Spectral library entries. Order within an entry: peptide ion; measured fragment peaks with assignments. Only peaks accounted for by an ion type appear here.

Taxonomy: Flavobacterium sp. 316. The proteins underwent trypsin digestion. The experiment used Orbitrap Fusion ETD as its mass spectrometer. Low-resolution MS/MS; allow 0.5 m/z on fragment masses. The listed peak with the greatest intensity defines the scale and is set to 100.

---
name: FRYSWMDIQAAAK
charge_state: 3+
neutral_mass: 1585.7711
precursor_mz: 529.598
mz_values: [129.1,136.2,147.1,159.1,200.2,218.2,271.2,287.2,289.2,304.2,342.2,360.3,470.3,488.3,554.3,555.3,601.5,642.8,716.4,717.4,740.4,741.4,847.4,871.4,986.4,987.4]
intensity_values: [34.3,41.1,34.9,77.9,27.8,48.1,18.6,37.0,35.7,32.1,20.8,63.9,27.1,60.1,65.9,22.3,41.6,16.8,100.0,31.5,93.4,47.6,22.3,18.5,80.0,40.2]
ann: ["y1-H2O","imm Y","y1","imm W","y2-H2O","y2","y3-H2O","b2-NH3","y3","b2","y4-H2O","y4","y5-H2O","y5","b4","b4 isotope","y6","y11^2","y7","y7 isotope","b5","b5 isotope","y8","b6","b7","b7 isotope"]
How sure: secure

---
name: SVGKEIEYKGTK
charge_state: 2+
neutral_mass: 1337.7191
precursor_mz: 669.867
mz_values: [129.1,136.1,147.2,159.1,216.2,226.3,244.1,248.1,287.3,305.2,344.1,433.2,483.2,501.2,577.2,661.1,725.4,838.4,949.7,967.6,968.6,1152.6]
intensity_values: [100.0,10.6,12.2,49.8,11.7,5.8,27.9,5.4,7.1,30.1,10.3,9.5,6.0,12.5,18.9,15.5,11.5,14.6,7.3,22.2,13.3,17.1]
ann: ["y1-H2O","imm Y","y1","a2","a3","b3-H2O","b3","y2","y3-H2O","y3","a4","y4","b5-H2O","b5","y10^2","parent-H2O^2","y6","y7","y8-H2O","y8","y8 isotope","y10"]
How sure: secure